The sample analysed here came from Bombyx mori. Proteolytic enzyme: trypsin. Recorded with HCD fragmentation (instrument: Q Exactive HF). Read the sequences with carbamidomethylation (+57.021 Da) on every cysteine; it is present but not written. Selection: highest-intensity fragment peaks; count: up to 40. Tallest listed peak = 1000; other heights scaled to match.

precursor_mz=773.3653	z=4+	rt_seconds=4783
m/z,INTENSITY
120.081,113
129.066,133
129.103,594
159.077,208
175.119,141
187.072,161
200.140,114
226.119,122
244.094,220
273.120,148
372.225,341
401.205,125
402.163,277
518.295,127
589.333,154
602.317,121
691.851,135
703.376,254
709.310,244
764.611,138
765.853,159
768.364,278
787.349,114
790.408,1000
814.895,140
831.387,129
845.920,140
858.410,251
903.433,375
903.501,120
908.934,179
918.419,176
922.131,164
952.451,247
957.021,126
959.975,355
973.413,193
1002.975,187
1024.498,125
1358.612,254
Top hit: ADITEQEGEITSTSAAKPEDVSNDTEPQK
Match confidence: 99%
Molecular formula: C126H204N34O56; Precursor error: +5.2 ppm; Share of listed intensity explained: 40%; Bond coverage: 14 of 28; Species: Bombyx mori; Measured neutral mass: 3089.432 Da
Annotated peaks:
ion	m/z
y3+ +PQK	372.225
y5+ +TE	602.317
y7+ +ND	831.387
y8+ +S	918.419
y12+	1358.612
y15++ +AAK	814.895
y16++ +S	858.410
y17++ +T	908.934
y18++ +S	952.451
y19++ +T	1002.975
b2+ +AD	187.072
b4+ +IT	401.205
b7+ +EQE	787.349
b9+ +GE	973.413
y1-H2O+	129.103
a2+	159.077
Apparently also in the isolation window: TGNEIDATKDDEQISNAEITR [z=3] - y1+ 175.119, b3+ 273.120, b4+ 402.163, y4+ 518.295, y5+ 589.333, y6+ 703.376, y7+ 790.408